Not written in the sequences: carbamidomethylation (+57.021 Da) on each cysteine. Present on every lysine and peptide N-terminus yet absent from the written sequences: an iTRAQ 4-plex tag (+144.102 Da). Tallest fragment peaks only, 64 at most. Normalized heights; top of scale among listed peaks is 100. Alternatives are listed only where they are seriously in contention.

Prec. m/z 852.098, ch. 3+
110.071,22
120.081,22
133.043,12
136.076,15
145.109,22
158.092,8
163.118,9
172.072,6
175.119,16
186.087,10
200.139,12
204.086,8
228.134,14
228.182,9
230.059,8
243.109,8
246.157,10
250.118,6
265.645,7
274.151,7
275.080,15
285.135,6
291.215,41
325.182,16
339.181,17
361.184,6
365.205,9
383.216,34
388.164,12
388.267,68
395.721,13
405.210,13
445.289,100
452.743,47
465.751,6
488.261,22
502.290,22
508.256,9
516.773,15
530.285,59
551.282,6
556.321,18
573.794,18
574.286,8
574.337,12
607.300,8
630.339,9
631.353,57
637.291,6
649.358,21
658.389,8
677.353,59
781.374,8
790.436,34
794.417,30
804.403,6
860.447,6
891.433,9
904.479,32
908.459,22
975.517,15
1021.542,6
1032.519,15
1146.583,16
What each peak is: 110.071 (immonium H), 120.081 (immonium F), 133.043 (immonium C(cam)), 136.076 (immonium Y), 145.109 (cleaved tag), 158.092 (int NA-CO), 172.072 (int GN), 186.087 (int NA), 200.139 (int LN-CO), 228.134 (int LN), 243.109 (int NAG), 246.157 (b1+), 265.645 (b3++), 275.080 (int CN), 285.135 (int HF), 291.215 (y1+), 339.181 (b4++), 365.205 (b2-H2O+), 383.216 (b2+), 388.164 (int NLC), 388.267 (y2+), 395.721 (b5++), 445.289 (y3+), 452.743 (b6++), 488.261 (b7++), 502.290 (a3+), 508.256 (b8-NH3++), 516.773 (b8++), 530.285 (b3+), 556.321 (y4-H2O+), 573.794 (b9++), 574.337 (y4+), 630.339 (b10++), 631.353 (y5+), 649.358 (a4+), 677.353 (b4+), 781.374 (y13-H2O++), 790.436 (b5+), 794.417 (y6+), 891.433 (y7-NH3+), 904.479 (b6+), 908.459 (y7+), 975.517 (b7+), 1021.542 (y8+), 1146.583 (b9+)
Interpretation: THFFLNAGNLCNLNYGEGPK (0.99)
Calculated monoisotopic mass: 2553.2678 Da | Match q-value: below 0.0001 | Taxon: Mus musculus | Observed mass: 2553.272 Da | Residues whose order the peaks leave open: C11-N12

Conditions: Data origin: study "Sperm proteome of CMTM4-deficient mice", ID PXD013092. In terms of species, the sample is from Mus musculus. Sample conditions: material: sperm; itraq mix: Cmtm4 knockout and wild type. Proteolysis: trypsin. Acquired on Q Exactive.